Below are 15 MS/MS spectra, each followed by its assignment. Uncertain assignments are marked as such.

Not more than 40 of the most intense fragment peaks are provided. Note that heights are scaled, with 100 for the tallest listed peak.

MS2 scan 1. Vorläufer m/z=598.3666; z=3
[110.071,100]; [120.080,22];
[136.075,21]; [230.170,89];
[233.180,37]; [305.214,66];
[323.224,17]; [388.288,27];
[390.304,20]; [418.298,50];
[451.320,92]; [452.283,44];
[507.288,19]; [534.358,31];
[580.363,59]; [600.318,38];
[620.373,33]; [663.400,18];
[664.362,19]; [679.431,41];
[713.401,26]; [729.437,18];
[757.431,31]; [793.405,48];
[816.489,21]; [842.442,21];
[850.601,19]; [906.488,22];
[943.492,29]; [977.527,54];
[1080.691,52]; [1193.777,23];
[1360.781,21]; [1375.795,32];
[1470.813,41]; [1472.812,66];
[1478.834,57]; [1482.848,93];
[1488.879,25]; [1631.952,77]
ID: [+304.2071]-IK[+304.2071]TELC[+45.9877]K[+304.2071], probable, 90%
Peak assignments: 305.214: whole tag, 390.304: a1, 418.298: b1, 451.320: y1, 600.318: y2, 663.400: int(K[+304.2071]TE), 713.401: y3, 842.442: y4, 850.601: b2, 943.492: y5, 1080.691: b4, 1193.777: b5, 1375.795: y6

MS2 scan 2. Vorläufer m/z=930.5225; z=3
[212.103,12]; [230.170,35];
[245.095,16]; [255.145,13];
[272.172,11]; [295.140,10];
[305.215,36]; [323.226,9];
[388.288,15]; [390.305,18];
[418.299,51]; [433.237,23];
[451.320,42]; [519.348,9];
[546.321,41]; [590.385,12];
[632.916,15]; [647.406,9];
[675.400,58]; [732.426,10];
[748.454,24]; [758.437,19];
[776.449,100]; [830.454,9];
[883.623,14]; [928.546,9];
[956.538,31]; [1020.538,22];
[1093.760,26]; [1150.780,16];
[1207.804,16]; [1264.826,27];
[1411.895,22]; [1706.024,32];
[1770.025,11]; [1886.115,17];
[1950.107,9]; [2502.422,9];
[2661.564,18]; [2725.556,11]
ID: [+304.2071]-LEQTPM[+15.9949]PNM[+15.9949]FGGGPLK[+304.2071]K[+304.2071], confident, 99%
Calculated monoisotopic mass: 2788.5437 Da | Error: +0.7 ppm | Intensity explained: 72%
Peak assignments: 212.103: int(PN), 245.095: int(PM[+15.9949]), 305.215: whole tag, 390.305: a1, 418.299: b1, 451.320: y1, 519.348: a2, 632.916: y7^2, 647.406: a3, 675.400: b3, 748.454: a4, 758.437: b4-18, 776.449: b4, 883.623: y2, 956.538: b6-64, 1020.538: b6, 1093.760: y4, 1150.780: y5, 1207.804: y6, 1264.826: y7, 1411.895: y8, 1706.024: y11-64, 1770.025: y11, 1950.107: y13-64

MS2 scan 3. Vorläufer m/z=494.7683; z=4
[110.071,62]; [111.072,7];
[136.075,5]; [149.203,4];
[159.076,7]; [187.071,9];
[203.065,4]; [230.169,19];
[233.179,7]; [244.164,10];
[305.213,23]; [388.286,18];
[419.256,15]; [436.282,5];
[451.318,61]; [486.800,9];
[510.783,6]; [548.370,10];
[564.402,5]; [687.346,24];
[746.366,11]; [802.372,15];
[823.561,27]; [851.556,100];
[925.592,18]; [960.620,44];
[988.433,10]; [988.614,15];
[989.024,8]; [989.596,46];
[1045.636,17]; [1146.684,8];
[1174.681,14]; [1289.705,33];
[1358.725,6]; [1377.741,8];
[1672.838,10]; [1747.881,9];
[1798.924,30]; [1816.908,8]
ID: [+304.2071]-NK[+304.2071]HGEDSC[+45.9877]K[+304.2071], probable, 90%
Peak assignments: 110.071: H immonium, 111.072: H immonium 13C, 159.076: int(GE-28), 187.071: int(GE), 203.065: int(DS), 305.213: whole tag, 419.256: b1, 451.318: y1, 687.346: y3, 802.372: y4, 823.561: a2, 851.556: b2, 960.620: a3, 988.433: y6, 988.614: b3, 1045.636: b4, 1146.684: a5, 1174.681: b5, 1289.705: b6, 1358.725: b7-18

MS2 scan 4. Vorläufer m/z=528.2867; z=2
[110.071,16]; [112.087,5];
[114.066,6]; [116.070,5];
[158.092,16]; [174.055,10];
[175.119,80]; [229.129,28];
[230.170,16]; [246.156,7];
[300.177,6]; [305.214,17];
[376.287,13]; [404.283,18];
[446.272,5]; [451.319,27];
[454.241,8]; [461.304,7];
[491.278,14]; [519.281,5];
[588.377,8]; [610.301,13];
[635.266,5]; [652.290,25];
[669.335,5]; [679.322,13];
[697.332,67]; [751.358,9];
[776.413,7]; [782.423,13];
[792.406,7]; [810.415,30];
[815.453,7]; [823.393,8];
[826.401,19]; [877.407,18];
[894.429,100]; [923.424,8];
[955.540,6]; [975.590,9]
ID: [+304.2071]-VGC[+45.9877]SIAR, probable, 90%
Peak assignments: 112.087: R-17 immonium, 158.092: y1-17, 175.119: y1, 229.129: y2-17, 246.156: y2, 305.214: whole tag, 376.287: a1, 404.283: b1, 446.272: y4, 461.304: b2, 519.281: p-18^2, 610.301: b3, 635.266: y6-17, 652.290: y6, 669.335: a4, 679.322: b4-18, 697.332: b4, 782.423: a5, 792.406: b5-18, 810.415: b5

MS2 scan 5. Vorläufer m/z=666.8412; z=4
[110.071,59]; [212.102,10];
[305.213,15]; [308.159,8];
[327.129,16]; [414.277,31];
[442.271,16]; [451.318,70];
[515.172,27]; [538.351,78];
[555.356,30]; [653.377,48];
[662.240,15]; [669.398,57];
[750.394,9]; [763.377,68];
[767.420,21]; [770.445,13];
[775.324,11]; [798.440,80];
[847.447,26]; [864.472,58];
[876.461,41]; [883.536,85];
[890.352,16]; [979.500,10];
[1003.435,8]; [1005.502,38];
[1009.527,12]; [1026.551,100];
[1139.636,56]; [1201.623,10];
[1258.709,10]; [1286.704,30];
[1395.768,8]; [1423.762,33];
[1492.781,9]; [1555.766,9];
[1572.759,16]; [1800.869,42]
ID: [+304.2071]-HLNEIDLFHC[+45.9877]IDPNDSK[+304.2071], probable, 90%
Peak assignments: 110.071: H immonium, 212.102: int(PN), 305.213: whole tag, 327.129: int(DPN), 414.277: a1, 442.271: b1, 451.318: y1, 515.172: int(HC[+45.9877]ID), 538.351: y2, 555.356: b2, 653.377: y3, 669.398: b3, 750.394: y4-17, 767.420: y4, 770.445: a4, 798.440: b4, 847.447: y5-17, 864.472: y5, 979.500: y6, 1009.527: b6-17, 1026.551: b6, 1139.636: b7, 1258.709: a8, 1286.704: b8, 1395.768: a9, 1423.762: b9, 1572.759: b10, 1800.869: b12

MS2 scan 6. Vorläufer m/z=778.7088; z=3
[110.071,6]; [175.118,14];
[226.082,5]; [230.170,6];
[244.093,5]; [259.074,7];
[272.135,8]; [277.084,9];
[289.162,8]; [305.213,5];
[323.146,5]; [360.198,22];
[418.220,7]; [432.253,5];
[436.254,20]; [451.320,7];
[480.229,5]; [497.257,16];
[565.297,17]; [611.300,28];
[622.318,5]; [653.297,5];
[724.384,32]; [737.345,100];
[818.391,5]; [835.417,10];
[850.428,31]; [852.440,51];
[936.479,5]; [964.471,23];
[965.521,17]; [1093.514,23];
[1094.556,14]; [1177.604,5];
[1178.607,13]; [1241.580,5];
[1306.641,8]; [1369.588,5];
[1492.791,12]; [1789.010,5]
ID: [+304.2071]-MEGDLNEM[+15.9949]EIQLNHANR, confident, 99%
Calculated monoisotopic mass: 2333.1065 Da | Error: -0.8 ppm | Intensity explained: 86%
Peak assignments: 110.071: H immonium, 175.118: y1, 226.082: int(NE-18), 244.093: int(NE), 259.074: int(EM[+15.9949]-18), 272.135: y2-17, 277.084: int(EM[+15.9949]), 289.162: y2, 305.213: whole tag, 323.146: int(NHA), 360.198: y3, 436.254: b1, 480.229: y4-17, 497.257: y4, 565.297: b2, 611.300: y5, 622.318: b3, 724.384: y6, 737.345: b4, 835.417: y7-17, 850.428: b5, 852.440: y7, 936.479: a6, 964.471: b6, 965.521: y8, 1093.514: b7, 1177.604: y10-64, 1306.641: y11-64, 1369.588: b9

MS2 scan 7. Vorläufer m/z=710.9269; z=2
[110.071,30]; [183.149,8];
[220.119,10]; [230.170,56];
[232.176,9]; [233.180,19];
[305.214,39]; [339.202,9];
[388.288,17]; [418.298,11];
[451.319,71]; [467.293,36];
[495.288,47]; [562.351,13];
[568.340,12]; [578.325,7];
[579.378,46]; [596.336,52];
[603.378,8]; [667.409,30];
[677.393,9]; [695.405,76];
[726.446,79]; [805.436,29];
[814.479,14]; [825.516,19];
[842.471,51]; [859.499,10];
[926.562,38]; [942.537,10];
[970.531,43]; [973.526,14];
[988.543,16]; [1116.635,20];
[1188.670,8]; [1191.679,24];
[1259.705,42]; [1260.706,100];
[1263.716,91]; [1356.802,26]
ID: [+304.2071]-SGFVFQK[+304.2071], probable, 95%
Calculated monoisotopic mass: 1419.8371 Da | Error: +1.5 ppm | Intensity explained: 46%
Peak assignments: 305.214: whole tag, 451.319: y1, 562.351: y2-17, 568.340: a3, 578.325: b3-18, 579.378: y2, 596.336: b3, 667.409: a4, 677.393: b4-18, 695.405: b4, 726.446: y3, 814.479: a5, 825.516: y4, 842.471: b5, 942.537: a6, 970.531: b6

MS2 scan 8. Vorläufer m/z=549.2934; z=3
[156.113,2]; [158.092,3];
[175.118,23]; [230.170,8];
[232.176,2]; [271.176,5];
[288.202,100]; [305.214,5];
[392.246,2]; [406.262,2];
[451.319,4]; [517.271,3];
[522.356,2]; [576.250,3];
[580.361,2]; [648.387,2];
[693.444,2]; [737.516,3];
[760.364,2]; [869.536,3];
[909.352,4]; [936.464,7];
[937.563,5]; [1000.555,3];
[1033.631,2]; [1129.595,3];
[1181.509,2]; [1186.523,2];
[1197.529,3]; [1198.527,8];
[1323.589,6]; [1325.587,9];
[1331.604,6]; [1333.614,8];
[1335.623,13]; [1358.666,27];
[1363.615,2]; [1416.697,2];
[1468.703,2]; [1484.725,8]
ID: [+304.2071]-K[+304.2071]C[+45.9877]NENDIR, probable, 90%
Peak assignments: 158.092: y1-17, 175.118: y1, 271.176: y2-17, 288.202: y2, 305.214: whole tag, 517.271: y4, 737.516: b1, 760.364: y6, 909.352: y7, 1000.555: b3, 1129.595: b4, 1358.666: b6

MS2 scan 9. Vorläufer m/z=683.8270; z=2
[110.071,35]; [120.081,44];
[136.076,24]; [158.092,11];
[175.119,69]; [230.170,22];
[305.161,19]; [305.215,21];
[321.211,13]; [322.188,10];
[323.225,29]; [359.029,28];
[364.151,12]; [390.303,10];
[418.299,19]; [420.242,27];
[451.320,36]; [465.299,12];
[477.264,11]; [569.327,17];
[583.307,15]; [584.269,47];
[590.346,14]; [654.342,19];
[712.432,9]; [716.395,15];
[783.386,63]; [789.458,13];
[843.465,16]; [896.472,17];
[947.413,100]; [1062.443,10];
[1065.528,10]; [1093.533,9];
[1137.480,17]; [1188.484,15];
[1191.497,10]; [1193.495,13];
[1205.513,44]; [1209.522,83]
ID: [+304.2071]-DYAELC[+45.9877]FR, probable, 90%
Peak assignments: 120.081: F immonium, 136.076: Y immonium, 158.092: y1-17, 175.119: y1, 305.161: y2-17, 305.215: whole tag, 322.188: y2, 364.151: int(YAE), 420.242: b1, 583.307: b2, 584.269: y4, 654.342: b3, 783.386: b4, 896.472: b5, 947.413: y7

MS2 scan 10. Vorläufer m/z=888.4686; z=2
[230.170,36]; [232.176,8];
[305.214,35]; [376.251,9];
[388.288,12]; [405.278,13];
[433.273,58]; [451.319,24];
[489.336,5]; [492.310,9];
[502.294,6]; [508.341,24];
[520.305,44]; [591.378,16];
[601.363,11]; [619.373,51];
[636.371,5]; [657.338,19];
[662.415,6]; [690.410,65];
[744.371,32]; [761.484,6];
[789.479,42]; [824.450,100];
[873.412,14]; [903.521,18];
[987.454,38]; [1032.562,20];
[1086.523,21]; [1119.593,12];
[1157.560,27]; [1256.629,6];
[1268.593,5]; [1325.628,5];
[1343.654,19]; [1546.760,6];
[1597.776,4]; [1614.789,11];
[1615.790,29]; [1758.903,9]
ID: [+304.2071]-QSVAVNESC[+45.9877]GK[+304.2071], probable, 90%
Peak assignments: 305.214: whole tag, 405.278: a1, 433.273: b1, 451.319: y1, 492.310: a2, 502.294: b2-18, 508.341: y2, 520.305: b2, 591.378: a3, 601.363: b3-18, 619.373: b3, 657.338: y3, 662.415: a4, 690.410: b4, 744.371: y4, 761.484: a5, 789.479: b5, 873.412: y5, 903.521: b6, 987.454: y6, 1032.562: b7, 1086.523: y7, 1119.593: b8, 1157.560: y8, 1256.629: y9, 1268.593: b9, 1343.654: y10

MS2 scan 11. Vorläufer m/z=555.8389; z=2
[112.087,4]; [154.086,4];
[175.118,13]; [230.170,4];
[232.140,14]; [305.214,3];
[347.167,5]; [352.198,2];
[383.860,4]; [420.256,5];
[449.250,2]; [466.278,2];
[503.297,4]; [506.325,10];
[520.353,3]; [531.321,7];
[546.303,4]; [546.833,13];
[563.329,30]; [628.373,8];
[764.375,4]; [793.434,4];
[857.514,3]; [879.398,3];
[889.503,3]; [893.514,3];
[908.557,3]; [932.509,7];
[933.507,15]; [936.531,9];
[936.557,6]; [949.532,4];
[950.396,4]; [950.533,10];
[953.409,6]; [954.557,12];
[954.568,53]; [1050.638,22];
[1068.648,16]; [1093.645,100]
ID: [+304.2071]-PRSPPPR, possible, 55%; else none of these, possible, 45%
Peak assignments: 112.087: R-17 immonium, 175.118: y1, 305.214: whole tag, 352.198: y3-17, 420.256: b5^2, 449.250: y4-17, 466.278: y4, 546.833: p-18^2, 628.373: b3-17, 936.557: b6

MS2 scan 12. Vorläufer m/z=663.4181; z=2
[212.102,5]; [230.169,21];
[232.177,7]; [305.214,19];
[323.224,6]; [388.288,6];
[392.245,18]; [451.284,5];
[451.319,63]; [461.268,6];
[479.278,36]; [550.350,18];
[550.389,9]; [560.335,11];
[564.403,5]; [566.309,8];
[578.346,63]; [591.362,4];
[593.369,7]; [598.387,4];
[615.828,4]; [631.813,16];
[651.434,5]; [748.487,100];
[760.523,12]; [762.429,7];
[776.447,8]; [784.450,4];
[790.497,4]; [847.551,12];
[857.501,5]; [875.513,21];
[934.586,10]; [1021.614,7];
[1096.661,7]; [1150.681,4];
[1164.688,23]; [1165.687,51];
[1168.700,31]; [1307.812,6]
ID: [+304.2071]-SSSPVLK[+304.2071], confident, 98%
Calculated monoisotopic mass: 1324.8211 Da | Error: +0.4 ppm | Intensity explained: 34%
Peak assignments: 305.214: whole tag, 392.245: b1, 451.284: a2, 451.319: y1, 461.268: b2-18, 479.278: b2, 564.403: y2, 566.309: b3, 760.523: y4, 762.429: b5, 847.551: y5, 857.501: b6-18, 875.513: b6, 934.586: y6

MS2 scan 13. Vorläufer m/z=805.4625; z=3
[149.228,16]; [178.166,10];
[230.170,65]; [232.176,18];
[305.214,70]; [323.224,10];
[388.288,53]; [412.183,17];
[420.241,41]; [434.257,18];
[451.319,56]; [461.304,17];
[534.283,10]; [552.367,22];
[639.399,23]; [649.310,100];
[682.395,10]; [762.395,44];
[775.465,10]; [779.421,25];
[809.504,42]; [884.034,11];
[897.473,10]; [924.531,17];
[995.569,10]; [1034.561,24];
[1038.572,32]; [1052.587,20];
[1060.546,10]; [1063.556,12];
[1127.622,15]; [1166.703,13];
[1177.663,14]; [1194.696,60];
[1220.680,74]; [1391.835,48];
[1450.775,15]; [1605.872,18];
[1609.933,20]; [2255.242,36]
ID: [+304.2071]-DNDLK[+304.2071]PAGADLGSTK[+304.2071], confident, 99%
Calculated monoisotopic mass: 2413.3634 Da | Error: +0.9 ppm | Intensity explained: 58%
Peak assignments: 305.214: whole tag, 412.183: int(PAGAD), 420.241: b1, 451.319: y1, 534.283: b2, 552.367: y2, 639.399: y3, 649.310: b3, 762.395: b4, 775.465: int(NDLK[+304.2071]), 809.504: y5, 924.531: y6, 995.569: y7, 1052.587: y8, 1166.703: a5, 1177.663: b5-17, 1194.696: b5, 1220.680: y10, 1605.872: b10

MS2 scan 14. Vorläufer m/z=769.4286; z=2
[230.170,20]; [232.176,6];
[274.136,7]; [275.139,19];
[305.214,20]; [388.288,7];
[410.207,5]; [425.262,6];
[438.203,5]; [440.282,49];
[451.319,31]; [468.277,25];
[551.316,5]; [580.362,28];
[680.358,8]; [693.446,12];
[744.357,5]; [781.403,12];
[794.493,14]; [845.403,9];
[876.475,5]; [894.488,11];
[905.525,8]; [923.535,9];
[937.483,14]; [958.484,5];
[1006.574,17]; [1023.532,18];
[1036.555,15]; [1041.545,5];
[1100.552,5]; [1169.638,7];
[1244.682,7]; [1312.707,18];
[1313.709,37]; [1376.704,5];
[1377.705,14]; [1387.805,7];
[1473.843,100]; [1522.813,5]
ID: [+304.2071]-YM[+15.9949]ETIEK[+304.2071], confident, 99%
Calculated monoisotopic mass: 1536.8355 Da | Error: +4.7 ppm | Intensity explained: 47%
Peak assignments: 305.214: whole tag, 440.282: a1, 451.319: y1, 468.277: b1, 551.316: b2-64, 580.362: y2, 680.358: b3-64, 693.446: y3, 744.357: b3, 781.403: b4-64, 794.493: y4, 845.403: b4, 894.488: b5-64, 905.525: y5-18, 923.535: y5, 958.484: b5, 1006.574: y6-64, 1023.532: b6-64

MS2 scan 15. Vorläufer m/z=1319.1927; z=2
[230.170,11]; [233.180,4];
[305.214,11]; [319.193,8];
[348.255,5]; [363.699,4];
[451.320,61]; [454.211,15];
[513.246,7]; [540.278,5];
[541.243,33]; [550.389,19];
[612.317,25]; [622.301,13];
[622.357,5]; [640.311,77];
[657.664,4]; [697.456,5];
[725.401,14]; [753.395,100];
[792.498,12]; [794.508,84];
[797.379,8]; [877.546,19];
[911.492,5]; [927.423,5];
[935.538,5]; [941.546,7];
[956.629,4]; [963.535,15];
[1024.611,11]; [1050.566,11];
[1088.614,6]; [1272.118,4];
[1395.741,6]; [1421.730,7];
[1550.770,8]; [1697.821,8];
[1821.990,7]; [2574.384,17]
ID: [+304.2071]-C[+45.9877]SVLPLSQNQEFM[+15.9949]PFVK[+304.2071], probable, 90%
Peak assignments: 305.214: whole tag, 451.320: y1, 454.211: b1, 513.246: a2, 540.278: int(PLSQN), 541.243: b2, 550.389: y2, 612.317: a3, 622.301: b3-18, 640.311: b3, 697.456: y3, 725.401: a4, 753.395: b4, 794.508: y4, 877.546: y5-64, 935.538: a6, 941.546: y5, 963.535: b6, 1024.611: y6-64, 1050.566: b7, 1088.614: y6

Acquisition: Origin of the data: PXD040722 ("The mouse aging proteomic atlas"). Sample from Mus musculus. Proteins were subjected to digestion with trypsin. Acquisition instrument: Orbitrap Fusion Lumos.